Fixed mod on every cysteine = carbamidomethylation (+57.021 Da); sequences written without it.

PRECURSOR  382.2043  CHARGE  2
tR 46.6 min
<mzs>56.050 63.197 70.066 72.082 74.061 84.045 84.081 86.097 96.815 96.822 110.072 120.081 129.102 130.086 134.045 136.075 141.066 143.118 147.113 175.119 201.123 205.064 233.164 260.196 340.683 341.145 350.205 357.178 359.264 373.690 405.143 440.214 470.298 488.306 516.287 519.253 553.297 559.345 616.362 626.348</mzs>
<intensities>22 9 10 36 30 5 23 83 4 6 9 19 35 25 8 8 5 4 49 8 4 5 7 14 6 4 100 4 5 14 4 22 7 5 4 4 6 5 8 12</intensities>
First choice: M(ox)GAEVIK, almost certain
Monoisotopic mass: 762.3946 Da; Mass error: -0.7 ppm; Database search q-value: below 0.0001
Ion assignments: y1 147.113; y2 260.196; y3 359.264; y4 488.306; y5 559.345; y6 616.362; b2 205.064; b4 405.143; y1-H2O 129.102; y1-NH3 130.086; y4-H2O 470.298; b2-CH4SO 141.066; b4-CH4SO 341.145; b5-CH4SO 440.214; b6-CH4SO 553.297; precursor-CH4SO^2 350.205; precursor-NH3^2 373.690; int GAEV 357.178; imm(V) 72.082; imm(E-H2O) 84.045; imm(K-NH3) 84.081; imm(L/I) 86.097

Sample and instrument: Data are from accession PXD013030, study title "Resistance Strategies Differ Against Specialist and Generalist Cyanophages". Experimental condition: organism: Synechococcus; treatment: cyanophage infection. enzyme=trypsin. Spectra were recorded on Q Exactive using HCD fragmentation.